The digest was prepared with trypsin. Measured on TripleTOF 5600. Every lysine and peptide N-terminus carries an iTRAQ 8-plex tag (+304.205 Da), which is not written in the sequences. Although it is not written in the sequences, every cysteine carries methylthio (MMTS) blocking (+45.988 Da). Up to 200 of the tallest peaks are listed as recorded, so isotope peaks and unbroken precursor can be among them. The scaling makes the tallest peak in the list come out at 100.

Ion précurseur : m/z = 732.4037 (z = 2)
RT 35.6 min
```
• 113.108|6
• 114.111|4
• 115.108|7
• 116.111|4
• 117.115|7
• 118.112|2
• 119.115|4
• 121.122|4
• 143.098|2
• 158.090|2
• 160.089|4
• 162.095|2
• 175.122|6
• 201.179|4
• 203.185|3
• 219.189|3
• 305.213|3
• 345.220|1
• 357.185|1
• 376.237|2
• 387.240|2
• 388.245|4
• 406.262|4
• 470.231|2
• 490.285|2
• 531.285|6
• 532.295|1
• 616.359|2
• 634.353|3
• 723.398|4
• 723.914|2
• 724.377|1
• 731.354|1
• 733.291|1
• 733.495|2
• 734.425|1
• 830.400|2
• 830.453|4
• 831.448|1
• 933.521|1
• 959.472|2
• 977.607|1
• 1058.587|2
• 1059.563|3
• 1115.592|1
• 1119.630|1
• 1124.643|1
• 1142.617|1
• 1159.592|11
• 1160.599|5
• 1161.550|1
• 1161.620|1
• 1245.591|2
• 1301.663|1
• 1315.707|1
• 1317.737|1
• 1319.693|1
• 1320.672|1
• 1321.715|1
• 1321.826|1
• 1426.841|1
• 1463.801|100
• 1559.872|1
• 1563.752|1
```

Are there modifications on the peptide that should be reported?
No, nothing to report.

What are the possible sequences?
TVEVAEGEAVR
Probability: 0.99
Runners-up: none

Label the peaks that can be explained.
y1 175.12
y3 345.22
y5 531.29
y8 830.45
y9 959.47
b1 406.26
b6 933.52
y1-NH3 158.09
y7-H2O++ 357.19
b3-H2O 616.36
prec-H2O++ 723.40
prec 1463.80
tag ion 305.21
reporter 113.11
reporter 114.11
reporter 115.11
reporter 116.11
reporter 117.12
reporter 118.11
reporter 119.12
reporter 121.12

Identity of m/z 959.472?
m/z 959.472 is due to y9, that is, the last 9 residues (EVAEGEAVR), charge 1+.

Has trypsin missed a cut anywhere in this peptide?
The peptide contains none.

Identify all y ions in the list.
y1, y3, y5, y8 and y9.

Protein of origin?
Protein LYRIC (MTDH, Q86UE4), residues 132 to 142.